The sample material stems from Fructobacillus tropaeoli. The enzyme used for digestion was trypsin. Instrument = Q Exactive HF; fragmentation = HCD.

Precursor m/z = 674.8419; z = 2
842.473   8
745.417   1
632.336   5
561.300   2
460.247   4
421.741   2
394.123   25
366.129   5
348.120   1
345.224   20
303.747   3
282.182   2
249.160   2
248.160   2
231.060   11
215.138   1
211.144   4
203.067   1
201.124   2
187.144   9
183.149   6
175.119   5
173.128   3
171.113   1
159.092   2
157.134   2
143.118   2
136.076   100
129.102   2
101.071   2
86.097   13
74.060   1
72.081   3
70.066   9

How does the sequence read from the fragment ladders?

Precursor (2+) at m/z 674.8419: neutral mass 1347.669 Da.

y ladder, starting at 19.018 for water plus a proton, read from the C-terminus:
y1 175.119: +156.101 = R
y3 345.224: +170.105 = a gap that could be A + V, or G + L/I
y4 460.247: +115.023 = a gap consistent with D
y5 561.300: +101.053 = T
y6 632.336: +71.036 = A
y7 745.417: +113.081 = L/I
y8 842.473: +97.056 = P
MH+ minus the last y ion: 506.20 = an unread stretch

Here is the b series, read from the N-terminus and starting from a proton (1.007):
b2 231.060: +230.053 = a gap consistent with D + D
b3 394.123: +163.063 = Y

Joining the ladders at b 394.123 and y 842.473: 113.09 = L/I

These steps get as far as [230.053 Da]YLPLAT[115.023 Da][170.105 Da]R, leaving the gaps open. L is written for L/I.

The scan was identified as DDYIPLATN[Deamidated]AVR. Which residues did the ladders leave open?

The gap of 230.053 is DD, calculated 230.054.
The gap of 115.023 is N[Deamidated], calculated 115.027.
The gap of 170.105 is AV, calculated 170.106.
Total: 1347.667 Da calculated, 1347.669 Da from the precursor.

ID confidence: 99%
Marked peaks: Imm-P 70.066 | Imm-V 72.081 | Imm-T 74.060 | Imm-L/I 86.097 | Imm-Y 136.076 | AV-CO internal 143.118 | AV internal 171.113 | y(1) 175.119 | IP-CO internal 183.149 | a(2) 203.067 | IP internal 211.144 | b(2) 231.060 | PLA internal 282.182 | y(3) 345.224 | a(3) 366.129 | b(3) 394.123 | y(8)++ 421.741 | y(4) 460.247 | y(5) 561.300 | y(6) 632.336 | y(7) 745.417 | y(8) 842.473